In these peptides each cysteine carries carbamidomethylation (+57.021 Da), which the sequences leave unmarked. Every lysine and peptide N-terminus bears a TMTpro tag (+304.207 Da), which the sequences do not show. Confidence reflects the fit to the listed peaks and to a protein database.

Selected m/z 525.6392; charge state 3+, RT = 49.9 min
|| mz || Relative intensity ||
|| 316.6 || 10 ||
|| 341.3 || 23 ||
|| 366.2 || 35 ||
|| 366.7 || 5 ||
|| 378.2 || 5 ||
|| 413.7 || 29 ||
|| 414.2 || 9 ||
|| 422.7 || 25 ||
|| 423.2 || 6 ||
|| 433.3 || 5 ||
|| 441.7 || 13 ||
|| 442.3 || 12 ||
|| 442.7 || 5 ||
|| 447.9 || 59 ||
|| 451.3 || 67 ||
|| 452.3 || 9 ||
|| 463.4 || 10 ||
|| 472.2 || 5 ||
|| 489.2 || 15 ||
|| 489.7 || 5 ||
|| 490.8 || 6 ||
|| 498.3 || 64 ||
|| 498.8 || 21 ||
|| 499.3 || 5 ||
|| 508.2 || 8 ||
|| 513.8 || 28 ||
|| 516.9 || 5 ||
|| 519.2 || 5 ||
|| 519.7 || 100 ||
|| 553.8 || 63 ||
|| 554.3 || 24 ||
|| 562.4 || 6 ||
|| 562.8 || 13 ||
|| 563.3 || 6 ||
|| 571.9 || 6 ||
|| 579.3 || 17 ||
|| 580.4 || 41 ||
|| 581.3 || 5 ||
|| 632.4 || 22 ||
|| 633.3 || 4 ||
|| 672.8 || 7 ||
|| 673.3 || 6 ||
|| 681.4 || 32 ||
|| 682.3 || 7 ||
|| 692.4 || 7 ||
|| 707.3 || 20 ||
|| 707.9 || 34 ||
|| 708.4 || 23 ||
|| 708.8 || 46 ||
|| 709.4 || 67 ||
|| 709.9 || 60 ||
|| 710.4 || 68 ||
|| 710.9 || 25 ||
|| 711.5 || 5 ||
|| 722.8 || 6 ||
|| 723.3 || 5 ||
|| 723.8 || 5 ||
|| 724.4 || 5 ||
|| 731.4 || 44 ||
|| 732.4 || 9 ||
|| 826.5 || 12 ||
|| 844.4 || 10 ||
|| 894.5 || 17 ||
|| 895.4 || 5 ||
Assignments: y1 (451.3) | y2 (580.4) | y3 (681.4) | y3++ (341.3) | y4 (844.4) | y4++ (422.7) | y5++ (472.2) | y7++ (571.9) | b3 (632.4) | b4 (731.4) | b4++ (366.2) | b5 (894.5) | b5++ (447.9) | b6++ (498.3) | y2-H2O (562.4) | y4-H2O (826.5) | y4-H2O++ (413.7) | y5-H2O++ (463.4) | b6-H2O++ (489.2) | b7-H2O++ (553.8) | b7++ or y7-H2O++ (562.8) | prec-H2O+++ (519.7) | y1 M+1 (452.3) | y2 M+1 (581.3) | b3 M+1 (633.3) | y3 M+1 (682.3) | b4 M+1 (732.4) | b5 M+1 (895.4)
Matches:
1) QAQVYTEK | 0.99
Elemental formula: C58[13C]14H117N13[15N]4O21 | Monoisotopic mass: 1573.8961 Da | Error: -0.2 ppm | Explained intensity: 56% | Observed mass: 1573.896 Da | Residues whose order the peaks leave open: A2-Q3

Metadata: The sample was sourced from Streptomyces formicae. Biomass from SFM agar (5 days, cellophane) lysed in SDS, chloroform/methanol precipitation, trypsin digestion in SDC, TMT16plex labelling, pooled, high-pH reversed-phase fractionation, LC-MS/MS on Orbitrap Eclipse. Sample conditions: material: whole-cell biomass; medium: SFM agar; time: 5 days growth. Digest: trypsin. Fragmentation by CID; spectra measured on Orbitrap Eclipse. Fragment masses are of low resolution, good to about 0.5 m/z.